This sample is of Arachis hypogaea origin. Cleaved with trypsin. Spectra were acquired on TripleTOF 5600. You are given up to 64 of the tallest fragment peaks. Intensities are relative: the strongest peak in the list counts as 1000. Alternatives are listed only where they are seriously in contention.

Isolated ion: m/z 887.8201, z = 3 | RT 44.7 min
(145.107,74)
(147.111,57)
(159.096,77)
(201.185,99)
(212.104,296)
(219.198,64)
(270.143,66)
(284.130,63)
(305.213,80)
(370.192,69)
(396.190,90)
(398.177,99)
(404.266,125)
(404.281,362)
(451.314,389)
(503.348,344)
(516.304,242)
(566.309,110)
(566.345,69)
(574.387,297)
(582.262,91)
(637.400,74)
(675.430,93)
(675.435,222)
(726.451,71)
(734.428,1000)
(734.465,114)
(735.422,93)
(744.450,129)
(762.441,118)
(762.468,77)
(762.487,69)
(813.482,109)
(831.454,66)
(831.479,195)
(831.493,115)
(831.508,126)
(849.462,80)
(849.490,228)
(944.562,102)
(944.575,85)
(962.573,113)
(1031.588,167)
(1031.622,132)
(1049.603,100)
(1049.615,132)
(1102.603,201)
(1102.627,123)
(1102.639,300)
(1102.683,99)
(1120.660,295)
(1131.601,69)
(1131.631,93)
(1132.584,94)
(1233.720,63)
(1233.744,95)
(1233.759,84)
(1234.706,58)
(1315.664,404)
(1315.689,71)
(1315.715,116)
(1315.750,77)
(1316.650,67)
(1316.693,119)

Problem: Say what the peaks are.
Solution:
451.314  y(1) +K[iTRAQ8plex]
566.345  y(2) +D
734.428  y(4) +PA
1131.601  y(7) +PNW
566.309  y(7)++
1315.689  y(9) +PS
404.281  b(1) +[iTRAQ8plex]-V
503.348  b(2) +V
574.387  b(3) +A
675.435  b(4) +T
762.468  b(5) +S
849.490  b(6) +S
962.573  b(7) +I
1049.615  b(8) +S
1120.660  b(9) +A
1233.744  b(10) +I
762.441  y(11)-H2O++
744.450  b(5)-H2O
831.493  b(6)-H2O
944.575  b(7)-H2O
1031.588  b(8)-H2O
1102.639  b(9)-H2O
212.104  PN internal
396.190  PSPN internal
305.213  whole tag

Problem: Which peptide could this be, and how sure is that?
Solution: [iTRAQ8plex]-VVATSSISAIIPSPNWPADK[iTRAQ8plex] (0.99)